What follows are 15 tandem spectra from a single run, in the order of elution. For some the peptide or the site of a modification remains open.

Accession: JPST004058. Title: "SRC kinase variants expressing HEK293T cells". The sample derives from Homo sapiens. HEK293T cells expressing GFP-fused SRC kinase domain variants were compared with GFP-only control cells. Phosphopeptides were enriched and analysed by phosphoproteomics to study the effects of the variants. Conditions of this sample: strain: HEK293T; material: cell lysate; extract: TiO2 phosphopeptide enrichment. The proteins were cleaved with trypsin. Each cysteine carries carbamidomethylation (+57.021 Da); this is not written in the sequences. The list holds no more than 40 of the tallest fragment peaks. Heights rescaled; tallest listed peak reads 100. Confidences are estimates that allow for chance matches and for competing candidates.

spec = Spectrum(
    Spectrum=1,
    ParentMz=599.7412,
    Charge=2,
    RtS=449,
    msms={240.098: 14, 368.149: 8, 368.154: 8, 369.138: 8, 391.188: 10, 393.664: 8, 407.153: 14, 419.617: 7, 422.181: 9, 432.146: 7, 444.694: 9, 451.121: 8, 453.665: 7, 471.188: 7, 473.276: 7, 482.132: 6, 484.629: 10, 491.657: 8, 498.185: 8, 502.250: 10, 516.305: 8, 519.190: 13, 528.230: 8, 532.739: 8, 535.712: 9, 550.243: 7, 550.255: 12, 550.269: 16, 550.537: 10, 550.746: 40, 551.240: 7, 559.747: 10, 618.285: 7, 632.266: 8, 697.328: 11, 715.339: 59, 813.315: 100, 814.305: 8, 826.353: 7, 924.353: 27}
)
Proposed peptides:
  EQQPSS[+79.9663]ASER 45%
  EQQPS[+79.9663]SASER 30%
  EQQPSSAS[+79.9663]ER 10%
The doubt is over which residue is modified.
Protein match: Nucleoprotein TPR (TPR, P12270)
Precursor neutral mass: 1197.468 Da
Explained peaks (top candidate): 240.098 b2-H2O, 368.154 b3-H2O, 369.138 b3-NH3, 391.188 y3, 407.153 y7++, 471.188 y8++, 550.746 p-H3PO4++, 618.285 y6-H3PO4, 715.339 y7-H3PO4, 813.315 y7, 924.353 y8-NH3

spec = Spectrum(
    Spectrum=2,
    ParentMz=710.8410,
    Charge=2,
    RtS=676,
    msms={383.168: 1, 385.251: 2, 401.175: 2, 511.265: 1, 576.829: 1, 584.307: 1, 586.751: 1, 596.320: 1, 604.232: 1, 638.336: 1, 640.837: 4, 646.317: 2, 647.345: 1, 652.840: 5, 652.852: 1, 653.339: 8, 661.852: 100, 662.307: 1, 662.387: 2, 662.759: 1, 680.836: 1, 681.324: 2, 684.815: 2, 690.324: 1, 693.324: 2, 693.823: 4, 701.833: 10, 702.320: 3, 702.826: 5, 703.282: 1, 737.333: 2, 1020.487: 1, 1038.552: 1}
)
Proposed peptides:
  ERDQRPSS[+79.9663]PIR 70%
  ERDQRPS[+79.9663]SPIR 20%
The doubt is over which residue is modified.
Protein match: Zinc finger CCCH domain-containing protein 13 (ZC3H13, Q5T200)
Precursor neutral mass: 1419.667 Da
Explained peaks (top candidate): 383.168 b3-H2O, 385.251 y3, 401.175 b3, 646.317 y10++, 661.852 p-H3PO4++, 701.833 p-H2O++, 702.320 p-NH3++, 1020.487 y8

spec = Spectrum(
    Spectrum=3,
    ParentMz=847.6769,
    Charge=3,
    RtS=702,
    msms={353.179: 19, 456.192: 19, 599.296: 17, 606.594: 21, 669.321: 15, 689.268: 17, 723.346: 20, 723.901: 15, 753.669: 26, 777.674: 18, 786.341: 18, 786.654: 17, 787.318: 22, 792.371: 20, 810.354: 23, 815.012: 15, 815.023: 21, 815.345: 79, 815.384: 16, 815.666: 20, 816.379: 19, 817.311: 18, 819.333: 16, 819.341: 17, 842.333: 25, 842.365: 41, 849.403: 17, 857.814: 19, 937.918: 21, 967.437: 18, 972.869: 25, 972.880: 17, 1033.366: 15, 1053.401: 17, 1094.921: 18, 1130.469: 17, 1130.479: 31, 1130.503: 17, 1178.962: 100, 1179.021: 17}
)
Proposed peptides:
  SPPASSAASADQHSQSGSSS[+79.9663]DNTER 20%
  SPPASSAASADQHSQSGSS[+79.9663]SDNTER 15%
  SPPASSAASADQHSQSGS[+79.9663]SSDNTER 10%
  SPPASSAASADQHSQSGSSSDNT[+79.9663]ER 5%
The doubt is over which residue is modified.
Precursor neutral mass: 2540.009 Da
Explained peaks (top candidate): 353.179 b4, 669.321 b8, 815.012 p-H3PO4+++, 857.814 y15++, 1094.921 y21++, 1178.962 y23++

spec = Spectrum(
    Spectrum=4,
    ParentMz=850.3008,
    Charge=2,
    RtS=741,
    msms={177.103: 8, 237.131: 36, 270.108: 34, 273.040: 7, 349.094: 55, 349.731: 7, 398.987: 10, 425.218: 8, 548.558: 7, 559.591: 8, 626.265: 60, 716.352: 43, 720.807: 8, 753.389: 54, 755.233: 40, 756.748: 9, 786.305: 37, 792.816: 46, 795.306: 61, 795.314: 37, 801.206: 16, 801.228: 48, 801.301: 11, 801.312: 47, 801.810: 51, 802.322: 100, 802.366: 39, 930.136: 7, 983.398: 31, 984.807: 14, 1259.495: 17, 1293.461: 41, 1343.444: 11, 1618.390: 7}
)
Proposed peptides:
  HVTS[+79.9663]NAS[+79.9663]DSESSYR 15%
  HVTS[+79.9663]NASDS[+79.9663]ESSYR 10%
  HVTS[+79.9663]NASDSES[+79.9663]SYR 5%
The doubt is over which residue is modified.
Precursor neutral mass: 1698.587 Da
Explained peaks (top candidate): 237.131 b2, 425.218 y3, 801.312 p-H3PO4++, 801.810 p-H3PO4++ M+1, 983.398 y9-H3PO4

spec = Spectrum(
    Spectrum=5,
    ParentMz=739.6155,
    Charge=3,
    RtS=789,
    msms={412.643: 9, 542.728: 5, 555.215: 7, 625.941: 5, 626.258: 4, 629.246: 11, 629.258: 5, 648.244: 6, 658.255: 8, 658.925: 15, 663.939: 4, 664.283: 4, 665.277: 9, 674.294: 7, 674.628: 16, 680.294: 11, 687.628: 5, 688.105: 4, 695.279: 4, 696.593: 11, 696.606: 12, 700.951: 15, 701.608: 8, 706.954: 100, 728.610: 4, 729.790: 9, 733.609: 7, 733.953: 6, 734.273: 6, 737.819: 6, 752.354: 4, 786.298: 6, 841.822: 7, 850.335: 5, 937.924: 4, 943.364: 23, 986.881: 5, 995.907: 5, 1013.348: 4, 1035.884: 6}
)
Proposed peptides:
  [+42.0106]-SDSGEQNY[+79.9663]GERESRS[+79.9663]ASR 20%
  [+42.0106]-SDSGEQNY[+79.9663]GERESRSAS[+79.9663]R 15%
  [+42.0106]-SDSGEQNY[+79.9663]GERES[+79.9663]RSASR 15%
  [+42.0106]-SDSGEQNYGERESRS[+79.9663]AS[+79.9663]R 15%
The doubt is over which residue is modified.
Precursor neutral mass: 2215.825 Da
Explained peaks (top candidate): 629.246 y15+++, 658.255 y16+++, 680.294 y11-H3PO4++, 706.954 p-H3PO4+++, 733.609 p-H2O+++, 786.298 y12++, 841.822 y13-NH3++, 850.335 y13++, 943.364 y15++, 986.881 y16++, 1013.348 b17-NH3++, 1035.884 y17-NH3++

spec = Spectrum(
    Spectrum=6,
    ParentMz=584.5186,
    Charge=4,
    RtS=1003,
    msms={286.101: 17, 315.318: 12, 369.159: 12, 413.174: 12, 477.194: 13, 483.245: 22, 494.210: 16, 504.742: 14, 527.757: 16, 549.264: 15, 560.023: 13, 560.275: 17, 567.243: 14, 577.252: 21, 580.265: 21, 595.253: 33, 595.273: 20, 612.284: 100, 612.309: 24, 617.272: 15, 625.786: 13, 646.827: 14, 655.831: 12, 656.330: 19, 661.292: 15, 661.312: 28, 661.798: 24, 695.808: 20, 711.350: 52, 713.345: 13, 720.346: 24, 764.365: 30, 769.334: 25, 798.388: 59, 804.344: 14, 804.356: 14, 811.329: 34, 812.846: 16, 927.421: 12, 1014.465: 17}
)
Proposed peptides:
  RNS[+79.9663]RTEEPTVASESVENGHR 60%
  RNSRT[+79.9663]EEPTVASESVENGHR 30%
The doubt is over which residue is modified.
Protein match: Nuclear receptor coactivator 6 (NCOA6, Q14686)
Precursor neutral mass: 2334.045 Da
Explained peaks (top candidate): 477.194 b7++, 483.245 y4, 560.023 p-H3PO4++++, 560.275 p-H3PO4++++ M+1, 567.243 b9-H2O++, 580.265 p-NH3++++, 595.253 y5-NH3, 612.284 y5, 612.309 b11-H3PO4++, 617.272 b10-NH3++, 625.786 b10++, 655.831 b12-H3PO4++, 656.330 b12-H3PO4++ M+1, 661.292 b11++, 661.798 b11++ M+1, 695.808 b12-H2O++, 711.350 y6, 720.346 b13-H3PO4++, 769.334 b13++, 798.388 y7, 804.344 b14-NH3++, 812.846 b14++, 927.421 y8, 1014.465 y9

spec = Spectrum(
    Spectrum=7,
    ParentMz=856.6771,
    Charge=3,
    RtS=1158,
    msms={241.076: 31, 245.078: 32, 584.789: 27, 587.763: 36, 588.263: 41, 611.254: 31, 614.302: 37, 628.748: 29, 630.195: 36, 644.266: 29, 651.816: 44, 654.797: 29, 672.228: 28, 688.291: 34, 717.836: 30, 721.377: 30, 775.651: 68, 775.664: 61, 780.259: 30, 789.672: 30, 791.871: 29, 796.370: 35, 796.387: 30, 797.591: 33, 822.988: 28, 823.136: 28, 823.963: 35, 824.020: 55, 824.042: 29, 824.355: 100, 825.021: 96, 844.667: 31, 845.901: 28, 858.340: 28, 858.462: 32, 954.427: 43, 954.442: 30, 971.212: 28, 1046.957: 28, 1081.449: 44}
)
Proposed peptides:
  DEY[+79.9663]SSSETTGEKPEQNDDDTIK 15%
  DEYSS[+79.9663]SETTGEKPEQNDDDTIK 15%
  DEYS[+79.9663]SSETTGEKPEQNDDDTIK 15%
  DEYSSS[+79.9663]ETTGEKPEQNDDDTIK 10%
The doubt is over which residue is modified.
Precursor neutral mass: 2567.009 Da
Explained peaks (top candidate): 245.078 b2, 587.763 y10++, 588.263 y10++ M+1, 651.816 y11++, 824.020 p-H3PO4+++, 824.355 p-H3PO4+++ M+1, 845.901 y15++

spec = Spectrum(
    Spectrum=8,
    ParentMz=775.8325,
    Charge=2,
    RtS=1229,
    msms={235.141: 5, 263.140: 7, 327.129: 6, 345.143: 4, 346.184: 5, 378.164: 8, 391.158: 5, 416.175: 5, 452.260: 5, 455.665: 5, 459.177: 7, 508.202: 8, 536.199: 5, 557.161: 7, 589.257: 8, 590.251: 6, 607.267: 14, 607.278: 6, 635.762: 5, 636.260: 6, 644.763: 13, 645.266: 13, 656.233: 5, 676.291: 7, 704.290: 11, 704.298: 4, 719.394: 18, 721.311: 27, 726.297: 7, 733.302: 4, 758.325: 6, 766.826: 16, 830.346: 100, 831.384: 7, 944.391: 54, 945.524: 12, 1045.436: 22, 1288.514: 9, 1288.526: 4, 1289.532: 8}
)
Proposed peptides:
  VYDQTNPY[+79.9663]TDVR 99%
Molecular formula: C64H96N17O26P
Matched intensity: 75%
Protein match: Ubiquitin carboxyl-terminal hydrolase 24 (USP24, Q9UPU5)
Precursor neutral mass: 1549.650 Da
Explained peaks: 235.141 a2, 263.140 b2, 327.129 internal DQT-H2O, 345.143 internal DQT, 378.164 b3, 508.202 internal YDQT, 589.257 b5-H2O, 590.251 b5-NH3, 607.267 b5, 635.762 y10-H2O++, 636.260 y10-NH3++, 644.763 y10++, 645.266 y10++ M+1, 656.233 internal PY[+79.9663]TDV, 704.290 b6-NH3, 721.311 b6, 726.297 y11++, 733.302 y5, 766.826 p-H2O++, 830.346 y6, 944.391 y7, 1045.436 y8, 1288.526 y10

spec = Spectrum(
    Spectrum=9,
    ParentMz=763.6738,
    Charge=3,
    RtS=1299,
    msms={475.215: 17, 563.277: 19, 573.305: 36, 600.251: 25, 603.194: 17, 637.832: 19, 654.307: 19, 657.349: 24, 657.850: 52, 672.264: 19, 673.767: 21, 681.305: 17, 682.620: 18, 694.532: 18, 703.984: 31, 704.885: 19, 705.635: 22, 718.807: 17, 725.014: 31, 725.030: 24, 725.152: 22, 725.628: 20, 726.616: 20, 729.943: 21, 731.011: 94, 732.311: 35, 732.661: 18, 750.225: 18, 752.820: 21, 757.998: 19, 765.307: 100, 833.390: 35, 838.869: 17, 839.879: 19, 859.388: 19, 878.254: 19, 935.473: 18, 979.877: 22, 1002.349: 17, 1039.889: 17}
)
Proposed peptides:
  AERTS[+79.9663]PSS[+79.9663]PAPLPHQEATPR 30%
  AERTSPS[+79.9663]S[+79.9663]PAPLPHQEATPR 10%
  AERTS[+79.9663]PS[+79.9663]SPAPLPHQEATPR 10%
The doubt is over which residue is modified.
Precursor neutral mass: 2288.000 Da
Explained peaks (top candidate): 573.305 y5, 657.349 y12++, 731.011 p-H3PO4+++, 757.998 p-NH3+++, 935.473 y8

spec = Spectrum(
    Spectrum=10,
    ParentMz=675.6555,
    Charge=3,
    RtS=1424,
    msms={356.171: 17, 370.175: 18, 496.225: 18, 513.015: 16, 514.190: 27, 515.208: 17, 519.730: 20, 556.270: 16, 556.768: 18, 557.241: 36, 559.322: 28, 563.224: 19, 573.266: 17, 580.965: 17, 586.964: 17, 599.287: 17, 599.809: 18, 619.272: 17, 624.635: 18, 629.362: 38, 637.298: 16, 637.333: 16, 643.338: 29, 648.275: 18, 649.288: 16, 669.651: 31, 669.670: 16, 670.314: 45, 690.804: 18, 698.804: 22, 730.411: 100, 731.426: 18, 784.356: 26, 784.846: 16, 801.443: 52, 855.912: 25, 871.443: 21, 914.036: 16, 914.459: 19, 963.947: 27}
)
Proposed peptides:
  VSES[+79.9663]EGKLEGQATAVTPNK 30%
  VS[+79.9663]ESEGKLEGQATAVTPNK 25%
The doubt is over which residue is modified.
Precursor neutral mass: 2023.945 Da
Explained peaks (top candidate): 599.287 b12-H3PO4++, 629.362 y6, 648.275 b12++, 669.651 p-H2O+++, 698.804 b13++, 730.411 y7, 801.443 y8, 914.459 y18-H3PO4++

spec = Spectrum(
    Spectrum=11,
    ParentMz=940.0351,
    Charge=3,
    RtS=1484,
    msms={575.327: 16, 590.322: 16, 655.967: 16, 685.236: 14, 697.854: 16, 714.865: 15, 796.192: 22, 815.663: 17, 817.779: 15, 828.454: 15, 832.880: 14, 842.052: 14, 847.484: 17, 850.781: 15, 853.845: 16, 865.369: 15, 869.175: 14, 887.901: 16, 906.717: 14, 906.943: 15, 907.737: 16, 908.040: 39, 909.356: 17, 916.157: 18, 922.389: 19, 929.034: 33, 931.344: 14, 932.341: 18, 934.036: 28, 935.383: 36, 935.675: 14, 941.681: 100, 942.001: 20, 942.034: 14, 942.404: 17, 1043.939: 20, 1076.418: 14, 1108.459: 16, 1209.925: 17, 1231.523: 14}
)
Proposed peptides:
  DEETEESEYDSEHENS[+79.9663]EPVTNIR 40%
  DEETEESEY[+79.9663]DSEHENSEPVTNIR 10%
The doubt is over which residue is modified.
Precursor neutral mass: 2817.083 Da
Explained peaks (top candidate): 815.663 y20+++, 828.454 y7, 853.845 y14++, 934.036 p-H2O+++, 935.383 y15++

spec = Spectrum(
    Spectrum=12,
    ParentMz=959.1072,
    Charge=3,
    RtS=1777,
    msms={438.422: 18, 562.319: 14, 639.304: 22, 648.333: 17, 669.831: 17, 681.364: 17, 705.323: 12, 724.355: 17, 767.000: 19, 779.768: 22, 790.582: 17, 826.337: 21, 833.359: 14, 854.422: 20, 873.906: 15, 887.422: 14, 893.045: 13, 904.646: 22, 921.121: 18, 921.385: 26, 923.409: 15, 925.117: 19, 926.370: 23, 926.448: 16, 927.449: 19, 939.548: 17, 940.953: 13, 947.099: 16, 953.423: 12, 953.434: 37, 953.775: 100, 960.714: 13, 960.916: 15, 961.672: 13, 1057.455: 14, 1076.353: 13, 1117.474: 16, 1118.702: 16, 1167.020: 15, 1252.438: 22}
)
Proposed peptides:
  ESGVVAVS[+79.9663]PEKSES[+79.9663]PQKEDGLSSQLK 25%
  ESGVVAVSPEKS[+79.9663]ES[+79.9663]PQKEDGLSSQLK 15%
  ESGVVAVS[+79.9663]PEKS[+79.9663]ESPQKEDGLSSQLK 5%
The doubt is over which residue is modified.
Precursor neutral mass: 2874.300 Da
Explained peaks (top candidate): 562.319 y5, 926.448 p-H3PO4+++, 953.434 p-NH3+++, 953.775 p-NH3+++ M+1, 1117.474 y19++, 1167.020 y20++

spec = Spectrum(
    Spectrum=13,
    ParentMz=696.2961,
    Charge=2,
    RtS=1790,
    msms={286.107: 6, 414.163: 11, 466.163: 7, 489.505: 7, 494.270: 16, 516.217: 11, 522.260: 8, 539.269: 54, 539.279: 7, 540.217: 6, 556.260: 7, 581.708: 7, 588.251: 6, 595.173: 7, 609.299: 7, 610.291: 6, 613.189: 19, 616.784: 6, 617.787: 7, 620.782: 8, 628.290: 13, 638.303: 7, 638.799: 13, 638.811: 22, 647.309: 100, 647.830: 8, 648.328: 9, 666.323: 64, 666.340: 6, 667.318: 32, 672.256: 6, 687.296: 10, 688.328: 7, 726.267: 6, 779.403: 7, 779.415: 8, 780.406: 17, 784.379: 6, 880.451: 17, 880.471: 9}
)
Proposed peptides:
  TDS[+79.9663]QTIGDFATR 90%
  T[+79.9663]DSQTIGDFATR 5%
The doubt is over which residue is modified.
Molecular formula: C54H87N16O25P
Matched intensity: 59%
Protein match: Isoform 2 of GRB2-associated-binding protein 1 (GAB1, Q13480-2)
Precursor neutral mass: 1390.578 Da
Explained peaks (top candidate): 286.107 b3-H3PO4, 414.163 b4-H3PO4, 494.270 y4, 539.269 y10-H3PO4++, 588.251 y10++, 595.173 b5-H2O, 609.299 y5, 613.189 b5, 628.290 b6-H3PO4, 647.309 p-H3PO4++, 666.323 y6, 687.296 p-H2O++, 726.267 b6, 779.403 y7, 880.451 y8

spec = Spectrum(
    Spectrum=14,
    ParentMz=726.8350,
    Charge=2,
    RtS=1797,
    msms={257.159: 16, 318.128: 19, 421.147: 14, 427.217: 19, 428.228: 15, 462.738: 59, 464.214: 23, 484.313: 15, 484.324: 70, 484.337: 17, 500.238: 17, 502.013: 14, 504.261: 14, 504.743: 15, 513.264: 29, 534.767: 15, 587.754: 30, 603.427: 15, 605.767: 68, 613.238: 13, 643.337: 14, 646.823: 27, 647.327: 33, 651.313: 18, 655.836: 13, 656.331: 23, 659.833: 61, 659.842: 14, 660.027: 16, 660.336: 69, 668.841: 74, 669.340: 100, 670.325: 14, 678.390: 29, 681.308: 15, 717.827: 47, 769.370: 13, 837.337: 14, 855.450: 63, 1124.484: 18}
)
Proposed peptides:
  ELSTS[+79.9663]PCNPIVR 85%
Molecular formula: C57H98N17O23PS
Matched intensity: 33%
Protein match: Zinc finger protein 106 (ZNF106, Q9H2Y7)
Precursor neutral mass: 1451.655 Da
Explained peaks: 257.159 y2-NH3, 428.228 y7++, 462.738 y8-H3PO4++, 484.324 y4, 500.238 b5-H3PO4, 513.264 y9-H3PO4++, 605.767 y10++, 717.827 p-H2O++, 855.450 y7

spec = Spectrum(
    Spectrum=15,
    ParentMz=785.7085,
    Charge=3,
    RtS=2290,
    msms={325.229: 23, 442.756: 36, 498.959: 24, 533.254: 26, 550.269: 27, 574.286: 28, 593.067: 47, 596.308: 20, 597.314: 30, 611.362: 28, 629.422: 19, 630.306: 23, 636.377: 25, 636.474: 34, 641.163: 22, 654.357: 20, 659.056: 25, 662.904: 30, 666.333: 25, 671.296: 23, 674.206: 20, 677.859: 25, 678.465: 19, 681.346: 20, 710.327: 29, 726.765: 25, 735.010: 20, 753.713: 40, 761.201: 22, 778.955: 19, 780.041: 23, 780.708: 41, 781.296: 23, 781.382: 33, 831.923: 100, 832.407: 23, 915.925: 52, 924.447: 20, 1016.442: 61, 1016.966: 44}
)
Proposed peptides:
  LPISDS[+79.9663]PPDTQEIHVIEQEK 55%
  LPIS[+79.9663]DSPPDTQEIHVIEQEK 5%
The doubt is over which residue is modified.
Precursor neutral mass: 2354.104 Da
Explained peaks (top candidate): 533.254 y4, 780.041 p-NH3+++, 831.923 y14++, 1016.442 y17++